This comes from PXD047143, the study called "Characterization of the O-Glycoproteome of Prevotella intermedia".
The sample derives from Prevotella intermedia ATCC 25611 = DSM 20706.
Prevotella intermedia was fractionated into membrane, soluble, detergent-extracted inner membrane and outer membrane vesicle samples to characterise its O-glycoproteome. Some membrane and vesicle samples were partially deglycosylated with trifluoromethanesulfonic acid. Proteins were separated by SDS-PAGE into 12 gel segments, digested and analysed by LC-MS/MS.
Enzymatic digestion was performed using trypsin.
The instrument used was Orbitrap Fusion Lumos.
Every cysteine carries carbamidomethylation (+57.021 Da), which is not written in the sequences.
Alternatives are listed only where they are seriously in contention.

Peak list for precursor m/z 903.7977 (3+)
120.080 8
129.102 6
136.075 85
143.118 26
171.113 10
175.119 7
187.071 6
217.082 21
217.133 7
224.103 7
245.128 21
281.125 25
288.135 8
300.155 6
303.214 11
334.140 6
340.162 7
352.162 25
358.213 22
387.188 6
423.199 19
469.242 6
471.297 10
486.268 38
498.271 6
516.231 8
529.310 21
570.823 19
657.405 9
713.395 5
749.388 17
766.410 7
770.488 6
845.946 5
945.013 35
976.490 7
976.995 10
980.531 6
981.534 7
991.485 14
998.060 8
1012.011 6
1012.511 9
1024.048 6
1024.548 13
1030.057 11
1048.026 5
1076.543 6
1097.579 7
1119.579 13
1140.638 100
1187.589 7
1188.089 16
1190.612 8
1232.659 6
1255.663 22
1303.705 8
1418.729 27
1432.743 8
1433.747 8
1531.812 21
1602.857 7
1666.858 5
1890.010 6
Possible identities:
  TDIGEFSAPFILYDPSGEIKPEKR - 99%
Modified residues: none; Chemical formula: C124H189N29O39; Calculated monoisotopic mass: 2708.3697 Da; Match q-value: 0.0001; Observed mass: 2708.371 Da; Residues whose order the peaks leave open: T1-D2, P9-I11, P15-E18, P21-E22
Fragment annotation:
120.080 8 immonium F
129.102 6 n/a
136.075 85 immonium Y
143.118 26 IG-CO internal
171.113 10 IG internal
175.119 7 y(1)
187.071 6 GE internal
217.082 21 b(2)
217.133 7 PF-CO internal
224.103 7 n/a
245.128 21 PF internal
281.125 25 n/a
288.135 8 n/a
300.155 6 IGE internal
303.214 11 y(2)
334.140 6 GEF internal
340.162 7 n/a
352.162 25 n/a
358.213 22 PFI internal
387.188 6 b(4)
423.199 19 n/a
469.242 6 n/a
471.297 10 PFIL internal
486.268 38 n/a
498.271 6 n/a
516.231 8 b(5)
529.310 21 y(4)
570.823 19 y(10)²⁺
657.405 9 y(5)
713.395 5 n/a
749.388 17 PFILYD internal
766.410 7 y(13)²⁺
770.488 6 y(6)
845.946 5 n/a
945.013 35 y(16)²⁺
976.490 7 n/a
976.995 10 n/a
980.531 6 y(17)²⁺
981.534 7 n/a
991.485 14 n/a
998.060 8 n/a
1012.011 6 n/a
1012.511 9 n/a
1024.048 6 y(18)²⁺
1024.548 13 y(18)²⁺ isotope
1030.057 11 n/a
1048.026 5 n/a
1076.543 6 n/a
1097.579 7 y(19)²⁺
1119.579 13 n/a
1140.638 100 y(10)
1187.589 7 n/a
1188.089 16 n/a
1190.612 8 y(21)²⁺
1232.659 6 n/a
1255.663 22 y(11)
1303.705 8 n/a
1418.729 27 y(12)
1432.743 8 n/a
1433.747 8 n/a
1531.812 21 y(13)
1602.857 7 n/a
1666.858 5 n/a
1890.010 6 n/a